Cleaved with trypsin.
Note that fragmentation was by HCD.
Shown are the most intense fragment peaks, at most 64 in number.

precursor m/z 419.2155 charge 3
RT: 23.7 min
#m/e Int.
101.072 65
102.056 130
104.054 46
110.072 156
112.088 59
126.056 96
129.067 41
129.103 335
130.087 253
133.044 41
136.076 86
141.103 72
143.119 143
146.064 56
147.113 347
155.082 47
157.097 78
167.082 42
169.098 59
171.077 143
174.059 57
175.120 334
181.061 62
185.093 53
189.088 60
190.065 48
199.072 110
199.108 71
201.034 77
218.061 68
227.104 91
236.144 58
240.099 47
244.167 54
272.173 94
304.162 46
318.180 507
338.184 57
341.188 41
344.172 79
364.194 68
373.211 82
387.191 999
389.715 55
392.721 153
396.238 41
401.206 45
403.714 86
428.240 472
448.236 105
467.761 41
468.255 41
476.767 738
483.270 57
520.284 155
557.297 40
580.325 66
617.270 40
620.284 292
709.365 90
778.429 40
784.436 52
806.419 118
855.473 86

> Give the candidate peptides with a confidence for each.
* ESSPAARPSPEK: 99%

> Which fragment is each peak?
147.113 -> y1; 373.211 -> y3; 557.297 -> y5; 784.436 -> y7; 392.721 -> y7++; 855.473 -> y8; 428.240 -> y8++; 476.767 -> y9++; 318.180 -> y9+++; 520.284 -> y10++; 129.103 -> y1-H2O; 130.087 -> y1-NH3; 467.761 -> y9-H2O++; 468.255 -> y9-NH3++; 199.072 -> b2-H2O; 102.056 -> a1; 189.088 -> a2; 396.238 -> int. PAAR; 580.325 -> int. PAARPS; 112.088 -> immonium R-NH3